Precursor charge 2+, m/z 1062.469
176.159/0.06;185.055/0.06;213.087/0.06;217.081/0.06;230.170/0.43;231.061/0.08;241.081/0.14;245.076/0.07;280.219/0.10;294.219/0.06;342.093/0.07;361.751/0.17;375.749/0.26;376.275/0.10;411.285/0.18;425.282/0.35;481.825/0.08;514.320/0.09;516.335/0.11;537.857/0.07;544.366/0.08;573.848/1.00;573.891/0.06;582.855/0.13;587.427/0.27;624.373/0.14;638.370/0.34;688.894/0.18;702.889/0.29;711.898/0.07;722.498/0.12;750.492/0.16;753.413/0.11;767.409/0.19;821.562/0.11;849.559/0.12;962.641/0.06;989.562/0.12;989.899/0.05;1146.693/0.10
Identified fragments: 587.427 (b1+ +[+229.1629]-K[+229.1629]); 750.492 (b2+ +Y); 849.559 (b3+ +V); 962.641 (b4+ +I); 231.061 (y2-H2O+); 1146.693 (b6-H3PO4+); 573.848 (b6-H3PO4++); 638.370 (b7-H3PO4++); 702.889 (b8-H3PO4++); 767.409 (b9-H3PO4++); 722.498 (a2+); 821.562 (a3+); 217.081 (int DE-CO); 245.076 (int DE); 230.170 (cleaved tag)
Putative peptide: [+229.1629]-K[+229.1629]YVIS[+79.9663]DEEEEDDD (99%)
Modifications: a TMT 6/10/11-plex tag on the N-terminus, a TMT 6/10/11-plex tag on K1 and phosphorylation on S5 | Explained intensity: 54% | Protein match: RNA polymerase-associated protein LEO1 (LEO1, Q8WVC0) | Residues: 654-666 | Measured neutral mass: 2122.923 Da | Stretches of unproven order: S5-D13

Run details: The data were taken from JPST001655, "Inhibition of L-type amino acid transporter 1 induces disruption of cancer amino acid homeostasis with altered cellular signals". In terms of species, the sample is from Homo sapiens. Sample conditions: material: biliary tract cancer cells; strain: KKU-100; time: 30 min; extract: Fe(III)-IMAC phosphopeptide enrichment. The proteins underwent trypsin digestion. Instrument for these spectra: Q Exactive.